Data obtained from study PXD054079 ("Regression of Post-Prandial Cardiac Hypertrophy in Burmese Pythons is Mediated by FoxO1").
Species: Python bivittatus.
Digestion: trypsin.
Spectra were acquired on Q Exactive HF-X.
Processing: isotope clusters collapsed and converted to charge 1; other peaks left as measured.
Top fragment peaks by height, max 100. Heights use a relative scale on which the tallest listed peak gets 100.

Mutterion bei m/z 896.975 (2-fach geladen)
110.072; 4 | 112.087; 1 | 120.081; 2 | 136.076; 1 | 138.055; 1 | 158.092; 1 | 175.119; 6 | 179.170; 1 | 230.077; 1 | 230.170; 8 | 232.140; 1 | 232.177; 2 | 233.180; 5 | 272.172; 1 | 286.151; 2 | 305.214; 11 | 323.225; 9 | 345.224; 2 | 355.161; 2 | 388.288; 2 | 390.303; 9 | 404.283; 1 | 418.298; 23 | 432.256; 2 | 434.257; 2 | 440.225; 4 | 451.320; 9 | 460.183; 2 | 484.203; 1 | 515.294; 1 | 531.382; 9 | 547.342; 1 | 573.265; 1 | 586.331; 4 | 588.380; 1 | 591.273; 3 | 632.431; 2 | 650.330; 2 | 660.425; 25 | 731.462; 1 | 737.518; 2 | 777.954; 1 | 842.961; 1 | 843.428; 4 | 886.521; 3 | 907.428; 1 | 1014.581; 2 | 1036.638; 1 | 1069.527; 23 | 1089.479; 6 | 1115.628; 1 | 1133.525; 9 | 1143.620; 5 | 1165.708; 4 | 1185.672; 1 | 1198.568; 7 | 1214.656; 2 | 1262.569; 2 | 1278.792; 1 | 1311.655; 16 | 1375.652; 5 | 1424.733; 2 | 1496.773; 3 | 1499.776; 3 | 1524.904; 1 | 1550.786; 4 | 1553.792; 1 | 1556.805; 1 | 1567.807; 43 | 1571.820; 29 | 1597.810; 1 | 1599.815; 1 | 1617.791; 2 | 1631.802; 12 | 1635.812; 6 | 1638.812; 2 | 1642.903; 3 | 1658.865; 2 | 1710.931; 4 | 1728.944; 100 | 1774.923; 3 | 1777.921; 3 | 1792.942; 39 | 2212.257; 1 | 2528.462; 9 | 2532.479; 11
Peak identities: 175.119: y1 +R | 232.140: y2 +G | 345.224: y3 +L | 432.256: y4 +S | 650.330: y6 +AM(ox) | 907.428: y8 +QE | 1133.525: y10 +PE | 1262.569: y11 +E | 1375.652: y12 +L | 418.298: b1 +(tmtpro)-I | 531.382: b2 +L | 660.425: b3 +E | 886.521: b5 +PE | 1014.581: b6 +Q | 1143.620: b7 +E | 1214.656: b8 +A | 158.092: y1-NH3 | 515.294: y5-CH4SO | 586.331: y6-CH4SO | 843.428: y8-CH4SO | 1069.527: y10-CH4SO | 1198.568: y11-CH4SO | 1311.655: y12-CH4SO | 390.303: a1 | 632.431: a3 | 1115.628: a7 | 1792.942: precursor | 355.161: int PEQ | 484.203: int EPEQ | 112.087: R-NH3 immonium | 305.214: whole tag
Candidates:
1. (tmtpro)-ILEPEQEAM(ox)SLGR (confidence 0.99)
Modifications: a TMTpro tag on the N-terminus and oxidation on M9; Molecular formula: C70[13C]7H130N18[15N]2O26S; Theoretical neutral mass: 1791.9361 Da; Share of listed intensity explained: 40%; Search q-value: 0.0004; Protein match: Eukaryotic translation initiation factor 4 gamma 3 isoform X12 (EIF4G3, A0A9F5J2E8); Protein positions: 613-625; Organism: Python bivittatus; Precursor neutral mass: 1791.935 Da; Order taken from the database: P4-E5